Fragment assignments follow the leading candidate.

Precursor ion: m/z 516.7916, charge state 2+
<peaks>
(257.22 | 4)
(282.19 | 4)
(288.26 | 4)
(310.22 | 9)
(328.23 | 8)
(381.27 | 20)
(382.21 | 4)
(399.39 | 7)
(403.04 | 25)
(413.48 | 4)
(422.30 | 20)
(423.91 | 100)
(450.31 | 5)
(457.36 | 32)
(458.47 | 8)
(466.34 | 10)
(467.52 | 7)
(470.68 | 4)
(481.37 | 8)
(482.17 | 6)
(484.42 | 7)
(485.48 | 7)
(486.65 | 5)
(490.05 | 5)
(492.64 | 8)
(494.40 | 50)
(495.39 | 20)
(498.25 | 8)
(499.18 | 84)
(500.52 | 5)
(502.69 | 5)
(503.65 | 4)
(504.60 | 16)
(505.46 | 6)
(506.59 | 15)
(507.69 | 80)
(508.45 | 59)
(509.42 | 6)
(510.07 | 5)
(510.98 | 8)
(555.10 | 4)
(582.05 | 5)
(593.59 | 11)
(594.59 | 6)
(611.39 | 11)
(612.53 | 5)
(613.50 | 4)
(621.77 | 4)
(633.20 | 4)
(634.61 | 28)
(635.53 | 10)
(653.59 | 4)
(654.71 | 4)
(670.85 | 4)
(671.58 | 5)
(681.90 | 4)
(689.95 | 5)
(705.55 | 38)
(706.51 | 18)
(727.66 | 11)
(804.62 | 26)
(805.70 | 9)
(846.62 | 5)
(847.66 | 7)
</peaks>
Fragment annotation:
mz,ion
257.22,y2-H2O+
310.22,b3-H2O+
328.23,b3+
381.27,b4-H2O+
382.21,b4-H2O+ isotope
399.39,b4+
403.04,y7++
422.30,y3+
494.40,b5-H2O+
495.39,b5-H2O+ isotope
507.69,prec-H2O++
593.59,b6-H2O+
594.59,b6-H2O+ isotope
611.39,b6+
612.53,b6+ isotope
634.61,y5+
635.53,y5+ isotope
705.55,y6+
706.51,y6+ isotope
804.62,y7+
805.70,y7+ isotope
Leading candidate: EVVAIVM[Oxidation]QK
Certainty: 98%
Modified residues: oxidation on M7 | Precursor mass error: +0.1 ppm | Cleavages seen: 4 of 8 | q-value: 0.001 | Residues whose order the peaks leave open: E1-V2, I5-V6, M7-K9

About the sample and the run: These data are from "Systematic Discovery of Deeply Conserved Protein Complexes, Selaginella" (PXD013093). This one is from Selaginella moellendorffii. Conditions of this sample: run type: fraction series; material: green tissue; extract: native protein extract, size exclusion chromatography; fraction: SEC fraction 12. Digestion enzyme: trypsin. Instrument: Orbitrap Fusion Lumos. Low-resolution MS/MS; allow 0.5 m/z on fragment masses.